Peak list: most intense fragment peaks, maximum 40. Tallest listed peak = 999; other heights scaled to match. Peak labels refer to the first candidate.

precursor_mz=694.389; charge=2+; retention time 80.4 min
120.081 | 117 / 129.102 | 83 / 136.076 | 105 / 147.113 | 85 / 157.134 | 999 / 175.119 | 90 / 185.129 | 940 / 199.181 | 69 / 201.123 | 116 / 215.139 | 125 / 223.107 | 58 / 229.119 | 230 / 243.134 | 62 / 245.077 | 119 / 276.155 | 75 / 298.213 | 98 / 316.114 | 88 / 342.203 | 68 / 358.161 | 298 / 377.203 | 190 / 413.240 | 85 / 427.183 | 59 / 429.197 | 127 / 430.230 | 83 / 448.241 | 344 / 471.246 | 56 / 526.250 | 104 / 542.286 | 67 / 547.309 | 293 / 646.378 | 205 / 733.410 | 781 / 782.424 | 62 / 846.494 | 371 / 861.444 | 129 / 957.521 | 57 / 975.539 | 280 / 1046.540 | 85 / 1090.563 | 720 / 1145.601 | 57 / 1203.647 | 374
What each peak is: 147.113 y1 | 276.155 y2 | 377.203 y3 | 448.241 y4 | 547.309 y5 | 646.378 y6 | 733.410 y7 | 846.494 y8 | 975.539 y9 | 1090.563 y10 | 1203.647 y11 | 185.129 b2 | 298.213 b3 | 413.240 b4 | 542.286 b5 | 129.102 y1-H2O | 430.230 y4-H2O | 957.521 y9-H2O | 157.134 a2 | 201.123 internal IS | 215.139 internal EI-CO | 229.119 internal LD | 243.134 internal EI | 245.077 internal DE | 342.203 internal LLD | 358.161 internal LDE | 471.246 internal LLDE
Best hit: ALLDEISVVATEK (prob. 99%)
Theoretical neutral mass: 1386.7606 Da | Share of listed intensity explained: 86% | Bond coverage: 11 of 12 | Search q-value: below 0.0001 | Protein match: Phosphoenolpyruvate carboxylase (ppc2, A0A3Q7HGM6) | Species: Solanum lycopersicum | Observed mass: 1386.763 Da

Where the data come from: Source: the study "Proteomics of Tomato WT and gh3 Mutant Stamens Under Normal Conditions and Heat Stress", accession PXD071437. Material from Solanum lycopersicum was analysed. Sample details: strain: Micro-Tom; material: stamens from 10 mm floral buds. Cleaved with trypsin. Spectra were acquired on Q Exactive.